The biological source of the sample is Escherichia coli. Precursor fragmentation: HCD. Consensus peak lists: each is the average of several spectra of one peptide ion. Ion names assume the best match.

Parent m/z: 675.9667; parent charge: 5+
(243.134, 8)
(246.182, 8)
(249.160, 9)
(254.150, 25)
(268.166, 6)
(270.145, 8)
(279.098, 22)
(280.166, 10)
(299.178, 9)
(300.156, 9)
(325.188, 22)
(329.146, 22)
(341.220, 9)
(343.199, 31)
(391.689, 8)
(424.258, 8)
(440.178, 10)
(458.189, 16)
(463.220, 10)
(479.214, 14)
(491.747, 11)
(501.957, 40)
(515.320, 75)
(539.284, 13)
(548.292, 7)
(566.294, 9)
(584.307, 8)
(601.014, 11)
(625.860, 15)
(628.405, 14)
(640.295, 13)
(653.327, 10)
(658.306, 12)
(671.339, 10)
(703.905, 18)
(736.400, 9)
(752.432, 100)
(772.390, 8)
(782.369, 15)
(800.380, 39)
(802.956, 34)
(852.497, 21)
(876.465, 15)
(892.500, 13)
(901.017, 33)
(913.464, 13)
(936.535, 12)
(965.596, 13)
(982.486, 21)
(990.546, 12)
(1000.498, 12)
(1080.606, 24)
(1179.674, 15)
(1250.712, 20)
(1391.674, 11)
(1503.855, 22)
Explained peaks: y2 = 246.182, y5 = 515.320, y6 = 628.405, y8 = 852.497, y10 = 1080.606, y11 = 1179.674, y12 = 1250.712, y12²⁺ = 625.860, y14²⁺ = 703.905, y15 = 1503.855, y15²⁺ = 752.432, y15³⁺ = 501.957, y16²⁺ = 802.956, y18²⁺ = 901.017, y18³⁺ = 601.014, y19²⁺ = 936.535, b3 = 343.199, b6 = 584.307, b7 = 671.339, b8 = 800.380, b9 = 913.464, b10 = 1000.498, b13 = 1391.674, y5-H2O²⁺ = 249.160, y18-NH3²⁺ = 892.500, b3-H2O = 325.188, b6-H2O = 566.294, b7-H2O = 653.327, b8-H2O = 782.369, b10-H2O = 982.486, a8 = 772.390, int EL = 243.134, int PGV = 254.150, int APV = 268.166, int PTA = 270.145, int YD = 279.098, int DIA = 300.156, int PSGS = 329.146, int PGVAV = 424.258, int PSGSE = 458.189, int YDIA = 463.220, int SLYD = 479.214, int PGVAVD = 539.284
Top candidate: TQLPSGSELSLYDIAPVTPGVAVDLSHIPTAVK
Confidence: 0.99
Alternatives: -
Mods: none
Theoretical neutral mass: 3374.7973 Da
Explained intensity: 86%
Order not shown by the fragments: T1-L3, P4-G6, L11-D13, P16-V17, G20-V21, D24-L25, S26-H27, P29-A31, V32-K33